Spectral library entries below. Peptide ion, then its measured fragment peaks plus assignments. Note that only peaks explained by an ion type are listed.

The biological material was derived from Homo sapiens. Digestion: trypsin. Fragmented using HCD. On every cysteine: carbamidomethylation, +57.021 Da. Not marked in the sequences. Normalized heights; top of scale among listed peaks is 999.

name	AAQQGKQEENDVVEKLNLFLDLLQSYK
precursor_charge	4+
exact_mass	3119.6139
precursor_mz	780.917
      Mass    rel_int        Ion
--------------------------------
   115.087        214         a2
   120.082        576 immonium F
   129.103        356     y1-H2O
   143.082        287         b2
   147.114        119         y1
   200.104         93     int AQ
   201.124         85  int VE-CO
   228.135         69     int LN
   229.119        125     int VE
   230.078         79     int ND
   257.125        132     int QQ
   271.141        217         b3
   310.178        151         y2
   329.147         87    int NDV
   342.203         97    int LDL
   397.211        391         y3
   399.200         99         b4
   469.314        105   int KLNL
   485.736         67       b9++
   507.259        110     y4-H2O
   508.244        159     y4-NH3
   525.270        359         y4
   591.760         93  b11-NH3++
   600.271        291      b11++
   638.354        508         y5
   712.377         99         b7
   751.439        436         y6
   797.974        129      y13++
   841.419        104         b8
   862.497        114      y14++
   866.466        999         y7
   908.153         81     y23+++
   912.024        346      y15++
   941.471        187      b17++
   961.558        150      y16++
   970.464        116         b9
   979.551        803         y8
   998.019        170      b18++
  1019.069         84      y17++
  1076.102        109      y18++
  1126.619        508         y9
  1185.598         66      b21++
  1186.106        121 b21++ isotope
  1199.541        114        b11
  1353.749        278        y11
  1466.834        138        y12
Reliability: very strong, 99%

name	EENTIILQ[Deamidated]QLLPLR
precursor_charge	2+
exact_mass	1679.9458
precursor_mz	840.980
      Mass    rel_int        Ion
--------------------------------
   175.119        104         y1
   187.144        159  int TI-CO
   198.088         37 int NT-H2O
   215.139        175     int TI
   216.097         43     int NT
   231.098         52         a2
   241.082         60     b2-H2O
   258.108         21 int Q[Deamidated]Q
   259.092         77         b2
   355.125         66     b3-H2O
   368.230         47     y3-NH3
   371.192         21 int LQ[Deamidated]Q
   373.134         51         b3
   385.255        529         y3
   456.171        273     b4-H2O
   474.181        139         b4
   498.340        210         y4
   559.275         43         a5
   569.254        173     b5-H2O
   570.249         57     b5-NH3
   587.268        101         b5
   611.428        102         y5
   682.342         74     b6-H2O
   700.351         62         b6
   739.480        138         y6
   795.421         45     b7-H2O
   868.524        308         y7
   981.610        602         y8
  1070.522         22         b9
  1094.693        999         y9
  1207.774        227        y10
  1308.827         74        y11
  1422.861         44        y12
Reliability: very strong, 98%

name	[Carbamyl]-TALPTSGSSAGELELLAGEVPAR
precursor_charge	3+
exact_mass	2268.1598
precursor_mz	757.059
      Mass    rel_int        Ion
--------------------------------
   198.087        999     b2-H2O
   216.097        437         b2
   301.186        241         a3
   329.181        332         b3
   343.208        422         y3
   442.276        229         y4
   571.321        123         y5
   628.339        820         y6
   699.377        650         y7
   812.462        295         y8
   925.548        150         y9
   970.998        420      y20++
  1054.586        141        y10
  1167.673         77        y11
  1353.734        125        y13
Reliability: very strong, 99%